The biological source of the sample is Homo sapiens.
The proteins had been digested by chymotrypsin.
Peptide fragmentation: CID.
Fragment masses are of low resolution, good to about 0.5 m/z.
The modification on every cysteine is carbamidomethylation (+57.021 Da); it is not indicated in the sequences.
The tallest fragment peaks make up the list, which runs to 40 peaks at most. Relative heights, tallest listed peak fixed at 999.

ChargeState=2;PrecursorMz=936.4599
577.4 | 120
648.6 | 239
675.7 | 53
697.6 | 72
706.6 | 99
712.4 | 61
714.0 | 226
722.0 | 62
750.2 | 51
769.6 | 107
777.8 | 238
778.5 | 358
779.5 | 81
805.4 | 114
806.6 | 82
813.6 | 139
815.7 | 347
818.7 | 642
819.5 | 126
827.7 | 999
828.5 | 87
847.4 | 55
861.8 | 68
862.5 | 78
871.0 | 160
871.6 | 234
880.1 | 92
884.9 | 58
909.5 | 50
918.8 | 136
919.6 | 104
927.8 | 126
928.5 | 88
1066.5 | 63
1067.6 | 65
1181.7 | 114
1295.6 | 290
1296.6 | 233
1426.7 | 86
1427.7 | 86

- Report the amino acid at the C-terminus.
  L/I, leucine or isoleucine.

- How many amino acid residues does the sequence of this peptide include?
  Residues: 16.

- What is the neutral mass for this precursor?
  1870.905 Da [(m/z − 1.00728) × 2].

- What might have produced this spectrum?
    LEHRLECGANDMKVSL [99%]

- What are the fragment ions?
  827.7 b_14^2+
818.7 b_14-H2O^2+
778.5 b_6
815.7 y_14^2+
1295.6 b_11
648.6 b_11^2+
777.8 b_13^2+
1296.6 b_11 M+1
714.0 b_12^2+
871.0 b_15^2+ or y_15-H2O^2+
927.8 parent-H2O^2+
577.4 y_5
880.1 y_15^2+
1427.7 b_12 M+1
1426.7 b_12
779.5 b_6 M+1
1066.5 b_9

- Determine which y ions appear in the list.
  y5, y14 and y15.

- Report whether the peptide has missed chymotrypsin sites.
  2 missed, following L1 and L5.